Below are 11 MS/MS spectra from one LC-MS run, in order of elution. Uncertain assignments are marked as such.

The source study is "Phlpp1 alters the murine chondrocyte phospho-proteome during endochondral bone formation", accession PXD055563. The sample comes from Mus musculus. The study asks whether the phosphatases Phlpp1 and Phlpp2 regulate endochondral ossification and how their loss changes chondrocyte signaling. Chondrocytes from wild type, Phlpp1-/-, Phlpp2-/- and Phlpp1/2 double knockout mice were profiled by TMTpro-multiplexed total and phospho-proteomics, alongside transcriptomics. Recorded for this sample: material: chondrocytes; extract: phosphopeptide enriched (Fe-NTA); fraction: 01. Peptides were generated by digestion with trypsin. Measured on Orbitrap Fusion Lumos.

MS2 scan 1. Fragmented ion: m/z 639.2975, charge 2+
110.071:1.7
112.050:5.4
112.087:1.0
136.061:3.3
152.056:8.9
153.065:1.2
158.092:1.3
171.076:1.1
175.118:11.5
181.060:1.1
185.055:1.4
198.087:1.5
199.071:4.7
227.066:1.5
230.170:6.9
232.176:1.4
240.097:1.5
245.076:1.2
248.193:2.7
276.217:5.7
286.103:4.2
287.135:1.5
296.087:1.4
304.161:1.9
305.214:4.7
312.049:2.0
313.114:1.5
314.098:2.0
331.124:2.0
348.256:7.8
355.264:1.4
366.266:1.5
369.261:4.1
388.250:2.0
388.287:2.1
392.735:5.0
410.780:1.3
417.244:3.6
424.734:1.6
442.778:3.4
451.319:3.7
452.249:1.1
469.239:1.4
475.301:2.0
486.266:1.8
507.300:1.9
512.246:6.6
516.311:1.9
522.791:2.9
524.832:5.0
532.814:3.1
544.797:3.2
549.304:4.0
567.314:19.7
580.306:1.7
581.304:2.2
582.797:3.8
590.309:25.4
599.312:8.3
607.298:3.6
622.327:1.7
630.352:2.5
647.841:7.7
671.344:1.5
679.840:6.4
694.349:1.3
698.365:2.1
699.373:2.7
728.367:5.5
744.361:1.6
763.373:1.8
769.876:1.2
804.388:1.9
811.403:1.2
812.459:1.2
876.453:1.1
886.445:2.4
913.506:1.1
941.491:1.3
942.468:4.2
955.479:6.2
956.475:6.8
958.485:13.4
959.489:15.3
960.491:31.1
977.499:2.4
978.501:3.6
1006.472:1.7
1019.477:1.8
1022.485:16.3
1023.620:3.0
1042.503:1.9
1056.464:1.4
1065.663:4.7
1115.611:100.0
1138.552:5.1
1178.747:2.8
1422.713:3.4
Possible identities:
1) [TMTpro]-M[Oxidation]GANS[Phospho]LER [90%]
Fragment ions: imm. R-NH3 112.087, y1-NH3 158.092, y1 175.118, y2-NH3 287.135, y2 304.161, tag ion 305.214, y3 417.244, b1 452.249, y4-H3PO4 486.266, b3-CH4SO 516.311, b3 580.306, precursor-H3PO4^2 590.309, precursor-CH4SO^2 607.298, b4-CH4SO 630.352, y6-H3PO4 671.344, b4 694.349, y7-H3PO4 728.367, b5-H3PO4 763.373, b6-H3PO4 876.453

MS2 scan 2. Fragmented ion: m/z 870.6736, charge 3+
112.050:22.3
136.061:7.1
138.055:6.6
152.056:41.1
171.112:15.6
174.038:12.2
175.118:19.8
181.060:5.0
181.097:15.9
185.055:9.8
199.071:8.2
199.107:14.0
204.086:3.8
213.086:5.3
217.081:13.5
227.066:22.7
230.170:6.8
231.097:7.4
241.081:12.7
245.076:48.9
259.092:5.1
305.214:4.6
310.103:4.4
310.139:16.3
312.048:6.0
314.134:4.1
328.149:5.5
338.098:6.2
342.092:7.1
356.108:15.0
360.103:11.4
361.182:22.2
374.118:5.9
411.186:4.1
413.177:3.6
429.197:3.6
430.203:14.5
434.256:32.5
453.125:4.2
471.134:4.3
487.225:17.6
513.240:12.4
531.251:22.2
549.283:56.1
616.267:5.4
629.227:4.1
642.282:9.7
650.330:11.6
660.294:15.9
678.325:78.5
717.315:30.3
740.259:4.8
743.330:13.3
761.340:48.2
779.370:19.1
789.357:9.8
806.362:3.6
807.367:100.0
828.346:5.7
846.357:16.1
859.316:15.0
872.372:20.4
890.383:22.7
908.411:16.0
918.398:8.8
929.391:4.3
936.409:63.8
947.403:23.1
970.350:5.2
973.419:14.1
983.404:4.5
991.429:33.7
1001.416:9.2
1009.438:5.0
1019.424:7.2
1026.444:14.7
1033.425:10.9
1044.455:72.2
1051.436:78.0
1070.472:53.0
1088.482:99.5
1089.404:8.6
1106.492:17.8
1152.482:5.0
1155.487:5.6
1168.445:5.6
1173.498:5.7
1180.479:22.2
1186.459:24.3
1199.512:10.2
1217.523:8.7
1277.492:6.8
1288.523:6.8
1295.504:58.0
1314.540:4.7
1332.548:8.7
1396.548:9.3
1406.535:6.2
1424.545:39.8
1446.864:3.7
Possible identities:
1) [TMTpro]-EDEEEDEDEPTETETS[Phospho]GER [98%]
Fragment ions: int. PT-CO 171.112, y1 175.118, y3^2 181.097, int. PT 199.107, int. TE-H2O 213.086, int. DE-CO 217.081, int. DE-H2O 227.066, int. TE 231.097, int. EE-H2O 241.081, int. DE 245.076, int. EE 259.092, tag ion 305.214, int. EPT-H2O 310.139, int. EPT 328.149, int. DED-H2O 342.092, int. DEE-H2O 356.108, int. DED 360.103, y3 361.182, int. DEE 374.118, int. PTET 429.197, y4-H3PO4 430.203, b1 434.256, y5-H3PO4 531.251, b2 549.283, y5 629.227, a3 650.330, y6-H3PO4 660.294, b3 678.325, y6-H2O 740.259, y7-H3PO4 761.340, a4 779.370, b4-H2O 789.357, b4 807.367, y7 859.316, y8-H3PO4 890.383, a5 908.411, b5-H2O 918.398, b5 936.409, y8-H2O 970.350, y9-H3PO4 991.429, b6-H2O 1033.425, b6 1051.436, y10-H3PO4 1088.482, y9 1089.404, a7 1152.482, y10-H2O 1168.445, b7 1180.479, y10 1186.459, y11-H3PO4 1217.523, b8-H2O 1277.492, b8 1295.504, y12-H3PO4 1332.548, a9 1396.548, b9-H2O 1406.535, b9 1424.545

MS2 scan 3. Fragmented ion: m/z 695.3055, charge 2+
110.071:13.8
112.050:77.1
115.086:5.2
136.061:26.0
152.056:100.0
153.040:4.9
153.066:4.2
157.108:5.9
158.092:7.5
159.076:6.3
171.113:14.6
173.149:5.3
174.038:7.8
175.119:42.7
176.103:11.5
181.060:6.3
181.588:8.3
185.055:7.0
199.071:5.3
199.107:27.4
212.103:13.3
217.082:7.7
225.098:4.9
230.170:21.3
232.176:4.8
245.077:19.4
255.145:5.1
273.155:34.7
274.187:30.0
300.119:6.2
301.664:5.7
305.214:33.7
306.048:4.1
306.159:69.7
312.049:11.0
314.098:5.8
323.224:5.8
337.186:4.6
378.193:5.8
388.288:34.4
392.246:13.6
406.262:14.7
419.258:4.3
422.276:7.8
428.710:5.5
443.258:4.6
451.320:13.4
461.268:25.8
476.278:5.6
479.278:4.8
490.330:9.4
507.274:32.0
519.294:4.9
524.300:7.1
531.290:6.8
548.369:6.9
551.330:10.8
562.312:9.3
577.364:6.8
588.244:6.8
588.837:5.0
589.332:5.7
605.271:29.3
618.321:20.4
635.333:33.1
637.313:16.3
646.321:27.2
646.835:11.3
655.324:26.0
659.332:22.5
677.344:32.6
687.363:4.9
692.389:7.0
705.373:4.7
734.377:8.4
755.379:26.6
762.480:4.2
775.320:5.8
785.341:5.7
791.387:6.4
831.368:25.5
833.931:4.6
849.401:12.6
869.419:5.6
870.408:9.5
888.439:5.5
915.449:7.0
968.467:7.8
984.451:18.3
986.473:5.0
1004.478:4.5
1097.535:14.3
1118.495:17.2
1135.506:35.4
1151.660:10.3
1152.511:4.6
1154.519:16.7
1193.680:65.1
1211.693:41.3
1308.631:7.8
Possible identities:
1) [TMTpro]-SS[Phospho]PEPSDMR [99%]
Fragment ions: y1-H2O 157.108, y1-NH3 158.092, y1 175.119, tag ion 305.214, y2 306.159, b1 392.246, b2-H3PO4 461.268, y5-NH3 588.244, y5 605.271, precursor-H3PO4^2 646.321, b4-H3PO4 687.363, b4 785.341, y7 831.368, b7-H3PO4 986.473

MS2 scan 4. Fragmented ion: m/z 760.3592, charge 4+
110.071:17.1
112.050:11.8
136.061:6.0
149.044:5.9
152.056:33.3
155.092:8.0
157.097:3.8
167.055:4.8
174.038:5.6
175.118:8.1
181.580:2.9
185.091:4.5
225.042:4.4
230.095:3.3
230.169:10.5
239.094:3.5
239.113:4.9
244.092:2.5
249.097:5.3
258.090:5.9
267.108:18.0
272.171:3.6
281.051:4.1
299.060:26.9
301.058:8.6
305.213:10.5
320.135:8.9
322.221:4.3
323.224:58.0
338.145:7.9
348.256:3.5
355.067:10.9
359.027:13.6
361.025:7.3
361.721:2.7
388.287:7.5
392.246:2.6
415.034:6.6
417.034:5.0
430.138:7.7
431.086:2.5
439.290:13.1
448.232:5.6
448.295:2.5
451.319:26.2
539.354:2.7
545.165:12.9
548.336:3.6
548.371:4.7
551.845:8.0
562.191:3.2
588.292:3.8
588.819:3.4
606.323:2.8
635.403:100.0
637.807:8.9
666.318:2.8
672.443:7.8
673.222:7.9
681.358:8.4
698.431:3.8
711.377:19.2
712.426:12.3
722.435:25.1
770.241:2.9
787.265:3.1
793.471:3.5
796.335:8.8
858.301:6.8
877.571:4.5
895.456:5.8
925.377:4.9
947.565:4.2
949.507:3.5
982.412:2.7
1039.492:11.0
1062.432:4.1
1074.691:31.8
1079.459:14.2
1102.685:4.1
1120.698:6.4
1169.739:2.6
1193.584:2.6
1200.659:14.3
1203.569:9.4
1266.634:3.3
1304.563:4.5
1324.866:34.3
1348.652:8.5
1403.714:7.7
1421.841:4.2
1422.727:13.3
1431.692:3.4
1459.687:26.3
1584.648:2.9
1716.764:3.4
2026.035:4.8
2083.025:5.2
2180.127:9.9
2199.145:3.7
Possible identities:
1) [TMTpro]-HEAPSS[Phospho]PLAGQPC[Carbamidomethyl]GDDQNASPSK[TMTpro] [70%]
2) [TMTpro]-HEAPS[Phospho]SPLAGQPC[Carbamidomethyl]GDDQNASPSK[TMTpro] [20%]
Fragment ions for the leading candidate: imm. H 110.071, tag ion 305.213, y4^2 361.721, int. PC[Carbamidomethyl]GD 430.138, b6-H3PO4^2 448.232, y1 451.319, int. PC[Carbamidomethyl]GDD 545.165, b9-H3PO4^2 588.819, y3 635.403, b9^2 637.807, b10^2 666.318, int. PC[Carbamidomethyl]GDDQ 673.222, b11-H3PO4^2 681.358, y4 722.435, y5 793.471, b6-H3PO4 895.456, b8 1203.569, a11 1431.692, b11 1459.687, b13 1716.764

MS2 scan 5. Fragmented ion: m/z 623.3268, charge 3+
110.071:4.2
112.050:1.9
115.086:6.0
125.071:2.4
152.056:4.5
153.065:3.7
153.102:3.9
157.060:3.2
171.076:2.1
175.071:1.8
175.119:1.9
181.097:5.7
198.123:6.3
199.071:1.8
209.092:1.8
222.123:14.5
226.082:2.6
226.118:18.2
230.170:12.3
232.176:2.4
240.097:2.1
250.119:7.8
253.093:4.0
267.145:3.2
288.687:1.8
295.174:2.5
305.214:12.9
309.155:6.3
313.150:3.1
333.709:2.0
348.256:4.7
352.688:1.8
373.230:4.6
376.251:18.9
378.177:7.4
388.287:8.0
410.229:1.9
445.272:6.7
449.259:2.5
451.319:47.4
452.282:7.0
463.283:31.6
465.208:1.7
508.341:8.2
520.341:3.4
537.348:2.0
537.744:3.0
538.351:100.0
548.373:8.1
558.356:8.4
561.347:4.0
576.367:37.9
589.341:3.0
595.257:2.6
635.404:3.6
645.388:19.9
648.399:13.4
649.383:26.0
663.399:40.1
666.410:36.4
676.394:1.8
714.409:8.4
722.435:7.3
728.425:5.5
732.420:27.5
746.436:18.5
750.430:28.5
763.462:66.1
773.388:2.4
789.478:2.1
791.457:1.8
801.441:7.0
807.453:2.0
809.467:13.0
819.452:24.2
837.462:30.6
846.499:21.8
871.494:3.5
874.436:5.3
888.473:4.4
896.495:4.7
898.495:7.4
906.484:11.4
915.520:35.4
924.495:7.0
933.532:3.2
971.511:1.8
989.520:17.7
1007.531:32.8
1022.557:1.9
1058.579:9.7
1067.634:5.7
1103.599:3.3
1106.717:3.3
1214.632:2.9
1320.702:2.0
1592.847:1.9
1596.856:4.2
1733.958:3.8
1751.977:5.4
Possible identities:
1) [TMTpro]-ASLSSSST[Phospho]PQSK[TMTpro] [95%]
Fragment ions: int. SS-H2O 157.060, int. SS 175.071, int. PQ-CO 198.123, int. PQ 226.118, tag ion 305.214, int. PQS 313.150, y3^2 333.709, a1 348.256, y4-H2O^2 373.230, b1 376.251, b2-H2O 445.272, y1 451.319, b2 463.283, y2-H2O 520.341, y2 538.351, a3 548.373, b3-H2O 558.356, b3 576.367, a4 635.404, b4-H2O 645.388, y3-H2O 648.399, y3-NH3 649.383, b4 663.399, y3 666.410, a5 722.435, b5-H2O 732.420, y4-NH3 746.436, b5 750.430, y4 763.462, a6 809.467, b6-H2O 819.452, b6 837.462, y5-H3PO4 846.499, a7 896.495, b7-H2O 906.484, b7 924.495, y6-H3PO4 933.532, b8-H3PO4 1007.531

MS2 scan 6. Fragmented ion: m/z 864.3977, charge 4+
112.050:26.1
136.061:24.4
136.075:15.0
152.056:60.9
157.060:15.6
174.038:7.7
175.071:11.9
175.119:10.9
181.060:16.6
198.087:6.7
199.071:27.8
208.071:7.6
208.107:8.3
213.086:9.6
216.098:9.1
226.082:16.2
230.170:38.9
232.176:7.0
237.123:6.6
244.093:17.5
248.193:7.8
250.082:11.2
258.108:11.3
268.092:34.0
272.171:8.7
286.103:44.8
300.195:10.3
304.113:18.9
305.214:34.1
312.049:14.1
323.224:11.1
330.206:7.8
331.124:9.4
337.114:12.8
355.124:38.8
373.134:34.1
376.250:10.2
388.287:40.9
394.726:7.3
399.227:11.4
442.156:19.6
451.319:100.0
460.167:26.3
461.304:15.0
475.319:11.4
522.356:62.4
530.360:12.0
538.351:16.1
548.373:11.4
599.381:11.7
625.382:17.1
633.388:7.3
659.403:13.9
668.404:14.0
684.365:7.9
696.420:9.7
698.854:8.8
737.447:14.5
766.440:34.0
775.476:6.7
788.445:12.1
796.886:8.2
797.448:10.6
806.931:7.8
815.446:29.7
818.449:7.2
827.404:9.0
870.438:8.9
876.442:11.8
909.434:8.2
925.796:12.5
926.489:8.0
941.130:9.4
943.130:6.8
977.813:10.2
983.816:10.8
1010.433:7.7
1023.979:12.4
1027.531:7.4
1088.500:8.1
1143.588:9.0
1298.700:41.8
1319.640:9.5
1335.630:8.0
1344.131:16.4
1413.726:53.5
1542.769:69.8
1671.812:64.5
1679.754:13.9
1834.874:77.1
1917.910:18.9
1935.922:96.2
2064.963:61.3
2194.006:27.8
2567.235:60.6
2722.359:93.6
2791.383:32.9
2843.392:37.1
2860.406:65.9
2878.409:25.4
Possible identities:
1) [Acetyl]-SSSSSSSPK[TMTpro]EET[Phospho]YEEDREFESQAK[TMTpro] [80%]
2) [Acetyl]-SSSSSSSPK[TMTpro]EETYEEDREFES[Phospho]QAK[TMTpro] [10%]
3) [Acetyl]-SSSSSSS[Phospho]PK[TMTpro]EETYEEDREFESQAK[TMTpro] [5%]
Fragment ions for the leading candidate: imm. Y 136.075, b2-H2O 199.071, b3-H2O 286.103, b3 304.113, tag ion 305.214, b4-H2O 373.134, y1 451.319, b5-H2O 460.167, y2 522.356, y3-NH3 633.388, int. PK[TMTpro]E 659.403, y9-NH3^2 698.854, y4 737.447, int. PK[TMTpro]EE 788.445, y11-H2O^2 827.404, y12-NH3^2 909.434, y14-H3PO4^2 1023.979, y15-H3PO4^2 1088.500, y8 1298.700, y9 1413.726, y10 1542.769, y11 1671.812, y12 1834.874, y13-H3PO4 1917.910

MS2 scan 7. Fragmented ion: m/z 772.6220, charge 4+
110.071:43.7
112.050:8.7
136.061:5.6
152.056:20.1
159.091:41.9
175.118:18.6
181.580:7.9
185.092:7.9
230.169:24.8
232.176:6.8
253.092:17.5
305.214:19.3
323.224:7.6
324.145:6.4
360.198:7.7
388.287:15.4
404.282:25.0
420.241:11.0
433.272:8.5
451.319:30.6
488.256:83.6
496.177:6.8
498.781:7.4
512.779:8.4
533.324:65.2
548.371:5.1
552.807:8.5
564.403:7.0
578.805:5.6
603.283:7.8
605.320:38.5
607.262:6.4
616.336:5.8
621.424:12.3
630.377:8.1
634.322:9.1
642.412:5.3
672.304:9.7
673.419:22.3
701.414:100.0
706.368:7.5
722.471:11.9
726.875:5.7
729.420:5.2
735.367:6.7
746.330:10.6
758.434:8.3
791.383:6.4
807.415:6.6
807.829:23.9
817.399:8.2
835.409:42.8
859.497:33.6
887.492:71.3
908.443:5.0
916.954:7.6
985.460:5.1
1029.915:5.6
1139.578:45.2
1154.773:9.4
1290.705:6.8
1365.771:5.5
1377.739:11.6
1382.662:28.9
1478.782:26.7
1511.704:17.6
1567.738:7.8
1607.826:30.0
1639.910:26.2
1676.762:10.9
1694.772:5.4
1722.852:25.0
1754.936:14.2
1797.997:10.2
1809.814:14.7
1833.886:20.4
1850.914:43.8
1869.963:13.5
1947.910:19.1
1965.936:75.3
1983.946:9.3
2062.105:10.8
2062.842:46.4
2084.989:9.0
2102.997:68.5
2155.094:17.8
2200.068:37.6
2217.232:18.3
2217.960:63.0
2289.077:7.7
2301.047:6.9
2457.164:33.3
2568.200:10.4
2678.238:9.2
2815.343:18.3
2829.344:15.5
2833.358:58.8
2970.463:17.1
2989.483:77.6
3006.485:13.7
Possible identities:
1) [TMTpro]-VEPAWHDQDETSSVK[TMTpro]S[Phospho]DGAGGAR [95%]
Fragment ions: imm. H 110.071, imm. W 159.091, y1 175.118, int. HD 253.092, tag ion 305.214, int. WH 324.145, y4 360.198, b1 404.282, y6 488.256, int. HDQD 496.177, b6^2 512.779, b2 533.324, y9-H3PO4^2 552.807, y7 603.283, int. PAWHD 607.262, b3 630.377, b8^2 634.322, y8-H3PO4 672.304, a4 673.419, b4 701.414, a5 859.497, b5 887.492, b7 1139.578, y11-H3PO4 1290.705, y12-H3PO4 1377.739, b9 1382.662, y13-H3PO4 1478.782, b10 1511.704, y14-H3PO4 1607.826, y15-H3PO4 1722.852, y16-H3PO4 1850.914, y17-H3PO4 1965.936, y18-H3PO4 2102.997, y19-H3PO4 2289.077, y21-H3PO4 2457.164

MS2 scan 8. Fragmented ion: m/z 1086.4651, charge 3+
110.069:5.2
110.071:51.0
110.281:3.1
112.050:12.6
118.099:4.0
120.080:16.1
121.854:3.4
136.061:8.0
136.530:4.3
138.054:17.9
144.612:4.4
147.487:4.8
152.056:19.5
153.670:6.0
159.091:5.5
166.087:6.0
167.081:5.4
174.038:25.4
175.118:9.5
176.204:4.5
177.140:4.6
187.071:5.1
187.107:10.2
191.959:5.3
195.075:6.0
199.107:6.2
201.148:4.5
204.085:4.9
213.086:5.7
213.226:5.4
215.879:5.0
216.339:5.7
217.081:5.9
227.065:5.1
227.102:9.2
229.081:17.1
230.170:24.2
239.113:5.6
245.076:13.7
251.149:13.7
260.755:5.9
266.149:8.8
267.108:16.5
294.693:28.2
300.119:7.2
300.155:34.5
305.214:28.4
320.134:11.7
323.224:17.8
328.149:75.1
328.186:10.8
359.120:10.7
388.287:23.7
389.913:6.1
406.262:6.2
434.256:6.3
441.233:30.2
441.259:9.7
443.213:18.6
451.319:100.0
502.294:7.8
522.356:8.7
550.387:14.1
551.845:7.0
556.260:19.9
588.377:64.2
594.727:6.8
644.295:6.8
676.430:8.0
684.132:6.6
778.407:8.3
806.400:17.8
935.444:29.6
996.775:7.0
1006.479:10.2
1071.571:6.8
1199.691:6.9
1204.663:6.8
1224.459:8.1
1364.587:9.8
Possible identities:
1) [Acetyl]-ADVLDLHEAGGEDFAM[Oxidation]DEDGDES[Phospho]IHK[TMTpro] [90%]
Fragment ions: imm. H 110.071, imm. F 120.080, int. GE 187.071, int. ED-CO 217.081, int. ED-H2O 227.065, b2 229.081, int. HE-CO 239.113, int. ED 245.076, int. LH 251.149, int. HE 267.108, y2^2 294.693, a3 300.155, tag ion 305.214, b3 328.149, int. DVL 328.186, int. GGED 359.120, b4 441.233, int. DVLD 443.213, y1 451.319, b5 556.260, y2 588.377, a7 778.407, b7 806.400, b8 935.444, b9 1006.479, y7-H3PO4 1071.571, b13 1364.587

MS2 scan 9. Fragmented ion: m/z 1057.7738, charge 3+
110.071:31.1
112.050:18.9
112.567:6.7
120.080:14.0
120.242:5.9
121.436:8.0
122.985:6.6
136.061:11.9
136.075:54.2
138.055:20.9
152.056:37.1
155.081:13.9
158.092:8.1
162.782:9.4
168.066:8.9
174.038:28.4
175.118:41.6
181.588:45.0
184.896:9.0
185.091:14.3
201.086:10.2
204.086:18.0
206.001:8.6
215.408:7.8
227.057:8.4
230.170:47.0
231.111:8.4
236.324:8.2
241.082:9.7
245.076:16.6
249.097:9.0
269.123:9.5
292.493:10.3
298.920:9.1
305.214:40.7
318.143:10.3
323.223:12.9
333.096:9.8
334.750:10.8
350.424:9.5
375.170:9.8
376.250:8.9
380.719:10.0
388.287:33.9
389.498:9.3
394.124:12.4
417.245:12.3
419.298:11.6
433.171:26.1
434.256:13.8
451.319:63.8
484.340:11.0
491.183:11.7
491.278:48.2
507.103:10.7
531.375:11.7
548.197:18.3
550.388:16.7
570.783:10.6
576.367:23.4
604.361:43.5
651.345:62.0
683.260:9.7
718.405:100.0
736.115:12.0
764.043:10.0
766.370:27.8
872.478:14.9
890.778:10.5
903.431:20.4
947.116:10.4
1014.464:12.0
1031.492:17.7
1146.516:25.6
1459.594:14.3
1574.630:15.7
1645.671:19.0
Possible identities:
1) [TMTpro]-EGINPGYDDYADS[Phospho]DEDQHDAYLER [95%]
Fragment ions: imm. H 110.071, imm. Y 136.075, int. PG 155.081, y1-NH3 158.092, y1 175.118, int. DE 245.076, int. NPG 269.123, tag ion 305.214, int. PGY 318.143, int. YDD 394.124, y3 417.245, int. PGYD 433.171, b1 434.256, b2 491.278, int. PGYDD 548.197, a3 576.367, b3 604.361, y5 651.345, b4 718.405, y6 766.370, b6 872.478, y7 903.431, y8-NH3 1014.464, y8 1031.492, y9 1146.516, y12-H3PO4 1459.594, y13-H3PO4 1574.630, y14-H3PO4 1645.671

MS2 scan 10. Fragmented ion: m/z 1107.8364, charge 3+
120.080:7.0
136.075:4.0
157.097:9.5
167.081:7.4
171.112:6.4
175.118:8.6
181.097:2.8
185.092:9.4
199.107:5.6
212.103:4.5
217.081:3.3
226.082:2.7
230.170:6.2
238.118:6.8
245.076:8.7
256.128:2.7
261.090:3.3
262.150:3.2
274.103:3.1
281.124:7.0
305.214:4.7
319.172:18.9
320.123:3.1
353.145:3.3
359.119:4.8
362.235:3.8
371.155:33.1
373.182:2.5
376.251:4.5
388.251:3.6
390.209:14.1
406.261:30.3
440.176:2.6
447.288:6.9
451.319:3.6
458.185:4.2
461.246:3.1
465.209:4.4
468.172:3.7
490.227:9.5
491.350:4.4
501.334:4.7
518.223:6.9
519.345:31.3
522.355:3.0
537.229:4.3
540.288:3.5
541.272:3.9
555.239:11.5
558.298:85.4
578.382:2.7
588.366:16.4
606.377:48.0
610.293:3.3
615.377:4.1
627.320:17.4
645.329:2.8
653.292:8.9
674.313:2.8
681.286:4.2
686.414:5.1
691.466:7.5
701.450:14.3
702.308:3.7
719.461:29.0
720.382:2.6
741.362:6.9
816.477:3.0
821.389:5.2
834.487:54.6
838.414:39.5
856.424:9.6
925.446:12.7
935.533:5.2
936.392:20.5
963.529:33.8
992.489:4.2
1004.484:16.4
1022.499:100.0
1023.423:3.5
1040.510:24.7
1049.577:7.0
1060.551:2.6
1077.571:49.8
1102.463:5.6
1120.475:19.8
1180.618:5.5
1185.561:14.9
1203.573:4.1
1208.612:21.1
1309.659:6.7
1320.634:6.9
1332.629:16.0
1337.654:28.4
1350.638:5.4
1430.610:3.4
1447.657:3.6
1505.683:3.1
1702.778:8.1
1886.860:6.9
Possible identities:
1) [TMTpro]-TISIDENMEPSPTGDFYPSPNS[Phospho]PAAGSR [99%]
Fragment ions: imm. F 120.080, imm. Y 136.075, int. PS-CO 157.097, int. PS-H2O 167.081, int. PT-CO 171.112, y1 175.118, int. PT-H2O 181.097, int. PS 185.092, int. PT 199.107, int. PN 212.103, int. DE-CO 217.081, int. PTG-H2O 238.118, int. DE 245.076, int. PTG 256.128, int. ME 261.090, y2 262.150, int. TGD 274.103, tag ion 305.214, y3 319.172, int. GDF 320.123, int. DEN 359.119, int. PTGD 371.155, y4-NH3 373.182, y4 390.209, b1 406.261, y5 461.246, a2 491.350, b2-H2O 501.334, int. PTGDF 518.223, b2 519.345, y6-H2O 540.288, y6-NH3 541.272, int. PSPTGD 555.239, y6 558.298, a3 578.382, b3-H2O 588.366, b3 606.377, y7-H3PO4 627.320, int. PTGDFY 681.286, a4 691.466, b4-H2O 701.450, b4 719.461, y8-H3PO4 741.362, b5-H2O 816.477, b5 834.487, y9-H3PO4 838.414, y10-H3PO4 925.446, a6 935.533, y9 936.392, b6 963.529, y11-H3PO4 1022.499, y10 1023.423, a7 1049.577, b7-NH3 1060.551, b7 1077.571, y11-H2O 1102.463, y11 1120.475, a8 1180.618, y12-H3PO4 1185.561, b8 1208.612, a9 1309.659, b9-NH3 1320.634, y13-H3PO4 1332.629, b9 1337.654, y13 1430.610, y14-H3PO4 1447.657, y17-H3PO4 1702.778, y19-H3PO4 1886.860

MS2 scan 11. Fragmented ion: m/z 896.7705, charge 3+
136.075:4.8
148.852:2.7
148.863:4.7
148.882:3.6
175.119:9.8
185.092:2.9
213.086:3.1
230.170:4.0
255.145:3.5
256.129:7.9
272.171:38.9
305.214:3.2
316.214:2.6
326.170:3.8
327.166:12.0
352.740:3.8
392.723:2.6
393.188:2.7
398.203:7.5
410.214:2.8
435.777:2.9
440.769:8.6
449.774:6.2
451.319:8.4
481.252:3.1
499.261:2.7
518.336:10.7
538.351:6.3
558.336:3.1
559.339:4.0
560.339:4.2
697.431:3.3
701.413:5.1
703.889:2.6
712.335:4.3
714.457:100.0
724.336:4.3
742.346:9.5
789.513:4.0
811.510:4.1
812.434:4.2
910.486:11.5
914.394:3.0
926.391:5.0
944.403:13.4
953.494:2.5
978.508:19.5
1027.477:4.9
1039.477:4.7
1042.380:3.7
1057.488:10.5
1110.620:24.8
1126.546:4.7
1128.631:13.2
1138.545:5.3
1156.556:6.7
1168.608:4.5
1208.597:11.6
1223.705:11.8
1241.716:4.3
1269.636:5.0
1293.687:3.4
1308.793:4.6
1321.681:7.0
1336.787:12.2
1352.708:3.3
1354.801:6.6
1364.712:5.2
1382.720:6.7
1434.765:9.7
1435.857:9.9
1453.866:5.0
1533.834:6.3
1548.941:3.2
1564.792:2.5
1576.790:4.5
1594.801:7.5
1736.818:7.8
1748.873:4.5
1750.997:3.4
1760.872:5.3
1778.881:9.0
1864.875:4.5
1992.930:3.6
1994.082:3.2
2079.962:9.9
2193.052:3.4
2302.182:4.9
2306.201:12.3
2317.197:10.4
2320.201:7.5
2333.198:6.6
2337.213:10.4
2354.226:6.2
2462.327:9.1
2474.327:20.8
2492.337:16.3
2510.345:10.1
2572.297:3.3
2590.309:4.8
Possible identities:
1) [TMTpro]-GRLT[Phospho]PSPDIIVLSDNEASS[Phospho]PR [95%]
Fragment ions: y1 175.119, int. PS 185.092, int. PD 213.086, y2-NH3 255.145, y2 272.171, tag ion 305.214, b3^2 316.214, int. PDI 326.170, b4-NH3^2 398.203, b6-H3PO4^2 449.774, y5-H3PO4 499.261, b2 518.336, b4-H3PO4 714.457, y7-H3PO4 742.346, b5-H3PO4 811.510, b4 812.434, y9-H3PO4 944.403, b6-H2O 978.508, y9 1042.380, y10-H3PO4 1057.488, b8-H3PO4 1110.620, y11-H3PO4 1156.556, b8 1208.597, b9-H3PO4 1223.705, y12-H3PO4 1269.636, a9 1293.687, b9 1321.681, b10-H3PO4 1336.787, y13-H3PO4 1382.720, b10 1434.765, b11-H3PO4 1435.857, b11 1533.834, b12-H3PO4 1548.941, y15-H3PO4 1594.801, b14-H3PO4 1750.997, y17-H3PO4 1778.881, b16-H3PO4 1994.082